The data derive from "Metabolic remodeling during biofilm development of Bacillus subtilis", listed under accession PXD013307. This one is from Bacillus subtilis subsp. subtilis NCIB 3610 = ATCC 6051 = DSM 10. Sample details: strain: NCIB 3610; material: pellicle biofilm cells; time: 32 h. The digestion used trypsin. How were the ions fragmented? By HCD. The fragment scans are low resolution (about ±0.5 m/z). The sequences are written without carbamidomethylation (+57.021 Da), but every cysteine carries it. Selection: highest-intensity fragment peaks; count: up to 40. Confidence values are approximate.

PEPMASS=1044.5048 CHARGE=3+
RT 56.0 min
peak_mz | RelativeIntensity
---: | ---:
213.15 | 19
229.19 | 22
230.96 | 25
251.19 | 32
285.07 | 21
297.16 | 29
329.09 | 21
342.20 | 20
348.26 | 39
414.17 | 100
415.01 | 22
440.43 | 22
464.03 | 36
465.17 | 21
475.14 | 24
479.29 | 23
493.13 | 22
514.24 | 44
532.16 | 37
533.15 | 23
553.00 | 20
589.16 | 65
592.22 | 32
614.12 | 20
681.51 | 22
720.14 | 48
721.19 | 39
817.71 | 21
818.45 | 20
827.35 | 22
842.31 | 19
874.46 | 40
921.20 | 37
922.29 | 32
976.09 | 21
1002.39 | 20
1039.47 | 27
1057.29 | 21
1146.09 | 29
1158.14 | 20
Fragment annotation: 230.96: b2, 348.26: y4, 475.14: b4-H2O, 493.13: b4, 532.16: y6, 589.16: y7, 592.22: b5, 720.14: y8, 818.45: b14++, 842.31: b7, 1002.39: y11-NH3, 1057.29: b18++
Candidate peptides:
1) ETFDVLHSIDLDIHQGEYVSIMGPSGSGK, highly likely, 90%
Mods: none; Elemental formula: C137H211N35O47S; Calculated monoisotopic mass: 3130.4917 Da; Matched intensity: 32%; Bond coverage: 10 of 28; From protein: Uncharacterized ABC transporter ATP-binding protein YknY (yknY, O31711); Position in protein: 16-44; Organism: Bacillus subtilis; Neutral mass: 3130.493 Da; Residues whose order the peaks leave open: E1-T2, F3-D4, L6-H7, S8-H14, Q15-Y18, V19-I21, P24-S25, G26-K29